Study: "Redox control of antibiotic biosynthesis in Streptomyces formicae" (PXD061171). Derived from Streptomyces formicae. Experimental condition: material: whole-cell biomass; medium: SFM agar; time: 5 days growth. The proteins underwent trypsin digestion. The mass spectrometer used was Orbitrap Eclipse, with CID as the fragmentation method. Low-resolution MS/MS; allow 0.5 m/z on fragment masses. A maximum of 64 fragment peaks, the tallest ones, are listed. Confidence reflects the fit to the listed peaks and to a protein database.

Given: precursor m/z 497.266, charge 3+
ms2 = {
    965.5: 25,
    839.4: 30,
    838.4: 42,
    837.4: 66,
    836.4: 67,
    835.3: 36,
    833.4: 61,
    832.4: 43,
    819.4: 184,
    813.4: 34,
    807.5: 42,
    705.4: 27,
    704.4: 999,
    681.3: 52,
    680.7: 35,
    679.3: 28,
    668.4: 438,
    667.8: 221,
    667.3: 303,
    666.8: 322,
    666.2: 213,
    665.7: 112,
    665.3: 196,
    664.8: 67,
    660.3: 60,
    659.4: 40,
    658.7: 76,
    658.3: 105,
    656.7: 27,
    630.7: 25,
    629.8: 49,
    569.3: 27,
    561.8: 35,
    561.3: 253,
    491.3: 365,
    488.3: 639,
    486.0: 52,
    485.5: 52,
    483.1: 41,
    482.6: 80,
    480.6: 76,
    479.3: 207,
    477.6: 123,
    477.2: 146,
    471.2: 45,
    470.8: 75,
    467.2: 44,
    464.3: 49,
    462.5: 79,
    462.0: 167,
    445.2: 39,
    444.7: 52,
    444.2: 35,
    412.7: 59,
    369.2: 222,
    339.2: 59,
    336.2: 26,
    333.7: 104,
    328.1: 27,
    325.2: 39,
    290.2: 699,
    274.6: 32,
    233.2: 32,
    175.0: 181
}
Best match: (tmtpro)-SREFPAEHGR (99%)
Mods: a TMTpro tag on the N-terminus | Elemental formula: C58[13C]7H101N19[15N]2O19 | Calculated mass: 1488.7758 Da | Bonds covered: 6 of 9 | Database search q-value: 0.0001 | Protein: Uncharacterized protein (KY5_0409c, A0A291Q1P1) | Position in protein: 15-24 | Precursor neutral mass: 1488.776 Da | Order taken from the database: S1-E3, A6-E7
Peak identities:
- 491.3: parent-H2O+++
- 561.3: b7++
- 369.2: y3
- 666.2: y6
- 175.0: y1
- 658.3: b9++
- 333.7: y6++
- 660.3: b3-NH3
- 629.8: b8++
- 813.4: y7
- 569.3: y5